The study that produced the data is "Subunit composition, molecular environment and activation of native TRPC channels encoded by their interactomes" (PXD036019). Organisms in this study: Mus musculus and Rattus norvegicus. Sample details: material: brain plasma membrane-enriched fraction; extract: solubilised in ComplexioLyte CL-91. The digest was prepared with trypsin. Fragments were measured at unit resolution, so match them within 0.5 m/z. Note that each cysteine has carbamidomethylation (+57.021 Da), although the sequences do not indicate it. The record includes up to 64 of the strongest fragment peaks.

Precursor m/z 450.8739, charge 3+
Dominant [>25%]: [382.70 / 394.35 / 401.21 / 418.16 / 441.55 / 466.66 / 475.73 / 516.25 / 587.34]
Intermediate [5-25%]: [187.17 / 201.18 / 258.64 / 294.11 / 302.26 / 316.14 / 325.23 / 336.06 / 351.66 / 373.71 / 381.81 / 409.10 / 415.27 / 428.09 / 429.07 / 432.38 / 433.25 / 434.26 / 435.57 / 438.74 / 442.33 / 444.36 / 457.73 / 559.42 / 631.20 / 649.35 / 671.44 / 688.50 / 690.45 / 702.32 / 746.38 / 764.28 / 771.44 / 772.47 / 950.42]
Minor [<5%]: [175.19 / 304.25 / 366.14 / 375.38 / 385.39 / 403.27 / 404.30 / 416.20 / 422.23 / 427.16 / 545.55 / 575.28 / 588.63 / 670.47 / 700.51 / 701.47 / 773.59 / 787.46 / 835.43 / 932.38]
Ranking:
1. EHVPWDADPER (confidence 0.99)
Calculated monoisotopic mass: 1349.6000 Da; Mass error: -0.1 ppm; Share of listed intensity explained: 67%; Source protein: Voltage-dependent P/Q-type calcium channel subunit alpha-1A (Cacna1a, P54282); Residues: 894-904; Measured neutral mass: 1349.600 Da
Fragment matches:
175.19  y1
304.25  y2
401.21  y3
201.18  y3++
516.25  y4
258.64  y4++
587.34  y5
294.11  y5++
702.32  y6
351.66  y6++
366.14  b3
649.35  b5
325.23  b5++
764.28  b6
382.70  b6++
835.43  b7
418.16  b7++
950.42  b8
475.73  b8++
316.14  b5-H2O++
746.38  b6-H2O
373.71  b6-H2O++
409.10  b7-H2O++
932.38  b8-H2O
466.66  b8-H2O++